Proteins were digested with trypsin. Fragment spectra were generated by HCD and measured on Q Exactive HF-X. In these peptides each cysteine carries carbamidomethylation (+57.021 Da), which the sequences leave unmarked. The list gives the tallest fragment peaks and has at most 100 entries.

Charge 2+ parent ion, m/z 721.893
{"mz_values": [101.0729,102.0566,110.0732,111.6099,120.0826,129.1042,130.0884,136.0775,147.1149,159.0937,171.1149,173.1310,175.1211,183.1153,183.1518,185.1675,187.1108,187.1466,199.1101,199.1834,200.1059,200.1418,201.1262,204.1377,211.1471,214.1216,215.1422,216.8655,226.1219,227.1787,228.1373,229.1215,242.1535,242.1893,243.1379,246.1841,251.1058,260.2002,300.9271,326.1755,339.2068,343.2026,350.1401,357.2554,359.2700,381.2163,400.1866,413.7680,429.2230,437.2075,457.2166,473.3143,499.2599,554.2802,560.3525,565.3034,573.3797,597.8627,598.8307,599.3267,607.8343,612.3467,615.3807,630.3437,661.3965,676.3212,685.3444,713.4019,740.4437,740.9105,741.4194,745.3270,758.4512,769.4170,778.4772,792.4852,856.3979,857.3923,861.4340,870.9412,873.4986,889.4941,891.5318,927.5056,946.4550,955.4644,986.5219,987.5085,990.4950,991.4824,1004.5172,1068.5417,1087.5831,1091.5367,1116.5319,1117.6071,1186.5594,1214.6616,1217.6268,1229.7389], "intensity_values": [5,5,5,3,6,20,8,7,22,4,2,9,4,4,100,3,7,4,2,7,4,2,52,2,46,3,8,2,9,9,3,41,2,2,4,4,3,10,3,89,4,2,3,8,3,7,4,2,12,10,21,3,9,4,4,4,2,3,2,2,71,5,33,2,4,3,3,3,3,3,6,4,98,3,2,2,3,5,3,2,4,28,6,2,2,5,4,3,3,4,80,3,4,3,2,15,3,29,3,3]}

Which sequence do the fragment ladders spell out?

Given a precursor m/z of 721.893 and a charge of 2+, the neutral mass equals 1441.771 Da.

y series, C-terminal end first, starting from the mass of water plus a proton (19.018):
y1 147.1149: +128.0971 = K
y2 260.2002: +113.0853 = L/I
y3 359.2700: +99.0698 = V
y4 473.3143: +114.0443 = N
y5 560.3525: +87.0382 = S
y6 661.3965: +101.0440 = T
y7 758.4512: +97.0547 = P
y8 889.4941: +131.0429 = M
y9 1004.5172: +115.0231 = D
y10 1117.6071: +113.0899 = L/I
y11 1214.6616: +97.0545 = P
Whole peptide (MH+) minus the last y ion: 228.12 = a mass that would fit D + L/I, or E + V

b series, N-terminal residue first, counted from a proton (1.007):
b2 229.1215: +228.1142 = a mass that would fit D + L/I, or E + V
b3 326.1755: +97.0540 = P

Together the steps give <gap 228.1142>PLDMPTSNVLK, with each open stretch written as its mass. Each L may be isoleucine.

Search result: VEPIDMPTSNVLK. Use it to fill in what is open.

228.1142 Da is VE, whose residues add up to 228.111.
Peptide mass: 1441.749 Da (calculated).

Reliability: almost certain
Fragment assignments: 102.06 E immonium, 129.10 y1-H2O, 130.09 y1-NH3, 147.11 y1, 171.11 int PT-CO, 183.15 int PI-CO, 199.11 int PT, 201.13 a2, 211.15 int PI, 214.12 int NV, 229.12 b2, 242.19 y2-H2O, 260.20 y2, 326.18 b3, 359.27 y3, 400.19 int PTSN, 457.22 int PIDM, 473.31 y4, 499.26 int PTSNV, 560.35 y5, 598.83 y11-H2O^2, 599.33 y11-NH3^2, 607.83 y11^2, 612.35 int PTSNVL, 661.40 y6, 740.44 y7-H2O, 741.42 y7-NH3, 758.45 y7, 889.49 y8, 1004.52 y9, 1117.61 y10, 1214.66 y11